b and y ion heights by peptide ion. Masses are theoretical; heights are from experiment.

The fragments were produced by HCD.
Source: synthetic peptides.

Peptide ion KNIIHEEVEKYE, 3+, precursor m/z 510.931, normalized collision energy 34
148.060 100 y1
303.690 22 b5 2+
311.124 40 y2
356.229 6 b3
368.211 11 b6 2+
432.732 13 b7 2+
439.219 19 y3
469.313 16 b4
482.267 6 b8 2+
531.741 19 y8 2+
546.788 8 b9 2+
568.261 10 y4
588.283 11 y9 2+
644.825 10 y10 2+
667.330 8 y5
692.367 3 b11 2+
701.846 21 y11 2+
796.372 8 y6
864.457 5 b7
925.415 6 y7
963.526 3 b8
1062.474 3 y8
1092.568 6 b9
1175.558 3 y9

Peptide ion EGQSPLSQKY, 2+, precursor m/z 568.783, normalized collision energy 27
182.081 44 y1
187.071 2 b2
310.176 21 y2
315.130 14 b3
368.205 18 y6 2+
402.162 14 b4
411.721 5 y7 2+
438.235 9 y3
478.246 3 b9 2+
525.267 46 y4
638.351 7 y5
735.404 100 y6
822.436 50 y7
827.389 5 b8
955.484 5 b9
1007.516 3 y9

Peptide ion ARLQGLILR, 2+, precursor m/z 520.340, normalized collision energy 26
175.119 100 y1
228.146 22 b2
288.203 9 y2
320.200 5 b6 2+
376.742 4 b7 2+
401.287 9 y3
406.771 5 y7 2+
484.822 6 y8 2+
514.371 4 y4
526.310 4 b5
571.393 29 y5
639.394 20 b6
699.451 19 y6
752.478 40 b7
812.535 48 y7
865.562 54 b8

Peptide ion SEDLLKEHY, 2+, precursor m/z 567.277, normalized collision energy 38
182.081 16 y1
217.082 70 b2
319.140 77 y2
332.109 100 b3
345.184 3 y5 2+
401.727 4 y6 2+
445.193 10 b4
448.183 29 y3
459.240 6 y7 2+
523.761 2 y8 2+
558.277 6 b5
576.278 36 y4
689.362 31 y5
802.446 13 y6
815.415 6 b7
917.473 16 y7
952.473 1 b8
1046.515 2 y8

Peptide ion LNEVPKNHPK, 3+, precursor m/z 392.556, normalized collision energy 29
147.113 32 y1
228.134 15 b2
244.166 52 y2
357.177 12 b3
360.711 57 y6 2+
381.224 12 y3
410.245 15 y7 2+
474.767 12 y8 2+
495.267 12 y4
531.788 62 y9 2+
720.415 100 y6

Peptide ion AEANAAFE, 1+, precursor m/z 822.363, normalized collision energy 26
201.087 5 b2
272.124 9 b3
295.129 9 y2
366.166 3 y3
386.167 18 b4
437.203 9 y4
457.204 67 b5
528.241 100 b6
551.246 9 y5
622.283 14 y6
675.310 62 b7

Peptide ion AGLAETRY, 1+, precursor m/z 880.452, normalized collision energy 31
242.150 41 b3
313.187 25 b4
338.182 14 y2
439.230 100 y3
442.230 20 b5
543.277 9 b6
699.378 39 b7

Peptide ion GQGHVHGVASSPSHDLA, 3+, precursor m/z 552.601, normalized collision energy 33
186.087 41 b2
203.139 9 y2
243.109 5 b3
308.651 25 b6 2+
318.166 2 y3
320.158 17 y6 2+
337.162 99 b7 2+
363.674 8 y7 2+
380.168 9 b4
386.696 100 b8 2+
407.190 1 y8 2+
422.215 66 b9 2+
455.225 29 y4
465.731 17 b10 2+
479.236 20 b5
492.243 2 y10 2+
509.247 9 b11 2+
542.257 9 y5
557.773 1 b12 2+
589.283 7 y12 2+
601.289 9 b13 2+
616.295 18 b6
638.818 4 y13 2+
639.310 76 y6
669.819 1 b14 2+
673.316 33 b7
707.347 4 y14 2+
726.342 23 y7
727.332 23 b15 2+
735.858 28 y15 2+
772.385 14 b8
783.874 2 b16 2+
813.374 29 y8
843.422 9 b9
884.411 42 y9
930.454 2 b10
983.479 4 y10
1017.486 4 b11
1040.501 8 y11
1177.560 5 y12
1201.571 1 b13
1276.628 1 y13

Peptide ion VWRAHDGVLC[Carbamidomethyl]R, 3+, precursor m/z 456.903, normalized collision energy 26
175.119 9 y1
224.620 3 y3 2+
286.155 4 b2
325.680 31 b5 2+
335.150 11 y2
383.193 46 b6 2+
411.704 37 b7 2+
428.708 4 y7 2+
442.256 3 b3
448.234 53 y3
461.238 21 b8 2+
464.227 3 y8 2+
513.293 3 b4
517.780 4 b9 2+
542.277 32 y9 2+
604.324 52 y5
635.317 100 y10 2+
650.352 9 b5
719.350 37 y6
765.379 1 b6
822.401 4 b7
921.469 3 b8

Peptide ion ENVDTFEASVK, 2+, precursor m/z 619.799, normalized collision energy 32
147.113 28 y1
244.093 51 b2
246.181 9 y2
333.213 21 y3
343.161 3 b3
404.250 30 y4
533.293 28 y5
680.361 41 y6
781.409 58 y7
896.436 100 y8
995.504 32 y9
1109.547 5 y10

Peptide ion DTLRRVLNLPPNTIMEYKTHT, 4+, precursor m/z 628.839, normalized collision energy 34
120.066 8 y1
217.082 1 b2
257.124 17 y2
325.169 4 y5 2+
358.172 15 y3
393.572 8 b10 3+
425.923 1 b11 3+
455.210 10 y7 2+
463.937 1 b12 3+
484.785 19 b8 2+
486.267 11 y4
497.619 13 b13 3+
511.752 1 y8 2+
541.327 100 b9 2+
589.854 9 b10 2+
624.329 3 y16 3+
638.380 4 b11 2+
649.330 15 y5
695.402 91 b12 2+
716.350 3 y12 2+
728.397 2 y18 3+
745.926 79 b13 2+
778.373 15 y6
802.468 17 b14 2+
867.988 4 b15 2+
909.413 27 y7
932.509 4 b16 2+
1022.498 2 y8

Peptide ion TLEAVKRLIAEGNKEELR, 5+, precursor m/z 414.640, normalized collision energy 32
175.119 47 y1
215.139 75 b2
288.203 71 y2
337.695 18 y5 2+
344.182 6 b3
394.717 9 y6 2+
417.246 70 y3
423.227 36 y7 2+
476.604 6 y12 3+
487.749 13 y8 2+
508.635 2 b14 3+
519.302 30 y13 3+
523.267 19 y9 2+
546.288 90 y4
552.325 30 y14 3+
576.004 100 y15 3+
579.809 2 y10 2+
619.018 59 y16 3+
636.351 3 y11 2+
674.383 14 y5
698.401 1 b13 2+
714.402 2 y12 2+
778.449 8 y13 2+
788.426 4 y6
827.984 3 y14 2+
845.448 10 y7
974.490 3 y8
1045.527 3 y9

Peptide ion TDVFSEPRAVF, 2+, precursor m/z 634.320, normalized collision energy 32
166.086 20 y1
217.082 78 b2
316.150 37 b3
476.748 3 y8 2+
589.346 85 y5
718.388 17 y6
805.420 94 y7
952.489 100 y8
1003.484 4 b9
1051.557 19 y9
1166.584 3 y10